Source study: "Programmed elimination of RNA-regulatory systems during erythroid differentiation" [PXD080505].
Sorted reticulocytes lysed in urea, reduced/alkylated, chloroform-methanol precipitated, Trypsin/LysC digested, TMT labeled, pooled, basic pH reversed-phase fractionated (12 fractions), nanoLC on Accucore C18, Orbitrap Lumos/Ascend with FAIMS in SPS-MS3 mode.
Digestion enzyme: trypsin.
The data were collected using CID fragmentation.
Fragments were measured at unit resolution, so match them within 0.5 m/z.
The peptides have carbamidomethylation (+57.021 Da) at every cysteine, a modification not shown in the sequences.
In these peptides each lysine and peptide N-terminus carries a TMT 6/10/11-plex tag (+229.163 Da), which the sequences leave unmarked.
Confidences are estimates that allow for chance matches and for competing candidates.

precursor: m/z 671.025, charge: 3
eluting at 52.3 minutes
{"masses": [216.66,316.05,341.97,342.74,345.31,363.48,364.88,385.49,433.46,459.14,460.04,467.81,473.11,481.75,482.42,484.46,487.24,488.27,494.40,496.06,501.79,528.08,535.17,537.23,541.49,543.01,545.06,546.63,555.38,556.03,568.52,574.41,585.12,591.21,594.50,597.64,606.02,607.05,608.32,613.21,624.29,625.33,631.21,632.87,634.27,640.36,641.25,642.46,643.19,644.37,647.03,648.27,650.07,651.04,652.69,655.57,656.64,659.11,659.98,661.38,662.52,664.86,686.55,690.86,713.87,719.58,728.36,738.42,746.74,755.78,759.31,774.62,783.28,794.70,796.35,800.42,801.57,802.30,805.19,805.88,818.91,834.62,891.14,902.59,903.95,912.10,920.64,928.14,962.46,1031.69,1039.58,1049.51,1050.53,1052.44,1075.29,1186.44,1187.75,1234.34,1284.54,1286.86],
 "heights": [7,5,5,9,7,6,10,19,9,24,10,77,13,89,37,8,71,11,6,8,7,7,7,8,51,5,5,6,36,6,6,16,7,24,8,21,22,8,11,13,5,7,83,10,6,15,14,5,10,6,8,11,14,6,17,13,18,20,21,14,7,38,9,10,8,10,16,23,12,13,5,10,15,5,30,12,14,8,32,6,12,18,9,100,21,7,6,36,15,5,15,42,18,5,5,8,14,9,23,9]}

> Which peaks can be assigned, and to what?
y8 902.59, b7²⁺ 481.75, b4 631.21, y9 1049.51, b8²⁺ 555.38, b13-H2O²⁺ 805.19, b9²⁺ 606.02, y3 385.49, y9 13C 1050.53, b3 574.41, b5 728.36, b7 962.46, b10-H2O²⁺ 661.38, y7 801.57, y13²⁺ 719.58, y12²⁺ 690.86, y10 1186.44, y4 484.46, b11²⁺ 713.87

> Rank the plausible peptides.
MVNGPPHFTESTVLPR - secure

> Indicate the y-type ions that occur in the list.
y3, y4, y7, y8, y9, y10, y12 and y13.